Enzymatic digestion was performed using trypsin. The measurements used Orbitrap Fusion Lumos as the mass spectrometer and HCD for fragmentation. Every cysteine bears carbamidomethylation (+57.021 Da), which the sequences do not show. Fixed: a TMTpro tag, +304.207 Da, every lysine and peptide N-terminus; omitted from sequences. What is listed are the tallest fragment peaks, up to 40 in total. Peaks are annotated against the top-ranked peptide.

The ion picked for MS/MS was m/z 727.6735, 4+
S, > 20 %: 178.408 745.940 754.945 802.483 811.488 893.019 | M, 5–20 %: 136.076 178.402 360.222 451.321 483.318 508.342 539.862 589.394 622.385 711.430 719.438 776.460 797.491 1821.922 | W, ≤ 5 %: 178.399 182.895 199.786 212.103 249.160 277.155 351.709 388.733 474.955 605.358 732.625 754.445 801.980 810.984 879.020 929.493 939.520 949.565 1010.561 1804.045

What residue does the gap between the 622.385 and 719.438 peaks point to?
gap=97.053; residue=proline (P); residue mass=97.053

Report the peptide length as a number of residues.
18 amino acid residues.

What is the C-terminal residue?
K (lysine).

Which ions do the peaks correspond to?
451.32,y1
508.34,y2
622.39,y3
719.44,y4
360.22,y4^2+
776.46,y5
388.73,y5^2+
939.52,y6
1010.56,y7
483.32,b3^2+
539.86,b4^2+
589.39,b5^2+
711.43,b7^2+
754.95,b8^2+
811.49,b9^2+
893.02,b10^2+
949.57,b11^2+
605.36,y3-NH3
351.71,y4-NH3^2+
745.94,b8-H2O^2+
802.48,b9-H2O^2+
212.10,internal-PN
249.16,internal-IY-CO
277.16,internal-IY
136.08,immonium Y

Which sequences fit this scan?
KLDIVEDSIYIAYGPNGK (confidence 99%)